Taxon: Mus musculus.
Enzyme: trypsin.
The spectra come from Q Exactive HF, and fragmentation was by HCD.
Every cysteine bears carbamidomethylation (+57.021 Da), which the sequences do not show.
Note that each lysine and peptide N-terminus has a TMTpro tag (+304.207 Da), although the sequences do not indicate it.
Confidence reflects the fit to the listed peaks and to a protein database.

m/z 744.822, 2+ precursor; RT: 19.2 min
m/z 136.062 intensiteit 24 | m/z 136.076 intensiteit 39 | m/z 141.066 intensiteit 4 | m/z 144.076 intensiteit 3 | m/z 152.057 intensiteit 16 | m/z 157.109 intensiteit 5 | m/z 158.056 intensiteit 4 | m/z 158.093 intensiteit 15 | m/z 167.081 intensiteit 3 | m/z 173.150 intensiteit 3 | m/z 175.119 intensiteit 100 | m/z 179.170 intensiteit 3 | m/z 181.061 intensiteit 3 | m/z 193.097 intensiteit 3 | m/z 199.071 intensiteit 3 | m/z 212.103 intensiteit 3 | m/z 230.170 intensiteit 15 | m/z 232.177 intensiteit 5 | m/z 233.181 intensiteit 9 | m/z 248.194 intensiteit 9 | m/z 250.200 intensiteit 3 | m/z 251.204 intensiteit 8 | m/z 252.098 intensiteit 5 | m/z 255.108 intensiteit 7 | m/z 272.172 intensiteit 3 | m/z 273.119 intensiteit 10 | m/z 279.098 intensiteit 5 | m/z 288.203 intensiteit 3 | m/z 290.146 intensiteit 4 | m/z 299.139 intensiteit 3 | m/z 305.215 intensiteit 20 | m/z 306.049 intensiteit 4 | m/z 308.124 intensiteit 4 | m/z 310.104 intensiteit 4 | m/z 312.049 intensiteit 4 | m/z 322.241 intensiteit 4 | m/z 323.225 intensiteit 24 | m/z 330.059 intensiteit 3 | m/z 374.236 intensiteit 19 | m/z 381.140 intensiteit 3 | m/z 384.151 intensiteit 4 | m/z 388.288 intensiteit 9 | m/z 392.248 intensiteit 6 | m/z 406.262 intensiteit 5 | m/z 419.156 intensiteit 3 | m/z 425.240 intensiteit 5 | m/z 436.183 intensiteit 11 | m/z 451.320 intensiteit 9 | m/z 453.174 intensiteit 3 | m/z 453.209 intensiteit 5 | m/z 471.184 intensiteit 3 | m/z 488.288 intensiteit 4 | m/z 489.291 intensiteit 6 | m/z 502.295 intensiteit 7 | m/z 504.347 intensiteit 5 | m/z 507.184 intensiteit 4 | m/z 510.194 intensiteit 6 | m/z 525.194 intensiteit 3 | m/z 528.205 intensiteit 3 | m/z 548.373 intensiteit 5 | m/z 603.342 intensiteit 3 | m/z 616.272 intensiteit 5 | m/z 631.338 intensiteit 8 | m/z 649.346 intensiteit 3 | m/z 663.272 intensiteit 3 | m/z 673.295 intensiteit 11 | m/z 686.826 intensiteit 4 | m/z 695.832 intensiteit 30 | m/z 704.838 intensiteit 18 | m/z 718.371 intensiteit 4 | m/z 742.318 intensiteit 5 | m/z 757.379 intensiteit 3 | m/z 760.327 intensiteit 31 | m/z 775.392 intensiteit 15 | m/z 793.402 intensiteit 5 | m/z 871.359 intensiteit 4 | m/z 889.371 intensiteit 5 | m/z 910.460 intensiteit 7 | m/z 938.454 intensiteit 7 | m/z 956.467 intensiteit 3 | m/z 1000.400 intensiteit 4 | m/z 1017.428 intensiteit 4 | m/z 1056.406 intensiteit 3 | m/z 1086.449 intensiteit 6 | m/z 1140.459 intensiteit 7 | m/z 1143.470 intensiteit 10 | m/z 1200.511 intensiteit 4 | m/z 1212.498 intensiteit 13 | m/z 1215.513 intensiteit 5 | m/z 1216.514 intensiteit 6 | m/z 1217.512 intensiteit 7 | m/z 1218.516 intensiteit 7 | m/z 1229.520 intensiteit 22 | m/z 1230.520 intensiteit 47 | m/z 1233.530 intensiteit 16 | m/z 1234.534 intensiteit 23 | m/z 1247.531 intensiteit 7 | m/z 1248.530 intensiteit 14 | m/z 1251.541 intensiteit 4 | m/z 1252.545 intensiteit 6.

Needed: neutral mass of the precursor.
1487.629 Da = 2 × (m/z − 1.00728).

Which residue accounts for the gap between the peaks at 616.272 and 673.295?
The gap is 57.023, which matches glycine (G), residue mass 57.021.

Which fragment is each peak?
175.119 y1 | 290.146 y2 | 453.209 y3 | 616.272 y4 | 673.295 y5 | 760.327 y6 | 889.371 y7 | 1017.428 y8 | 157.109 y1-H2O | 158.093 y1-NH3 | 273.119 y2-NH3 | 436.183 y3-NH3 | 742.318 y6-H2O | 871.359 y7-H2O | 1000.400 y8-NH3 | 502.295 b2-H3PO4 | 631.338 b3-H3PO4 | 718.371 b4-H3PO4 | 775.392 b5-H3PO4 | 938.454 b6-H3PO4 | 695.832 parent-H3PO4++ | 308.124 internal SGY | 136.076 imm Y | 305.215 cleaved tag

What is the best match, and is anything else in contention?
S[Phospho]QESGYYDR
Probability correct: 0.99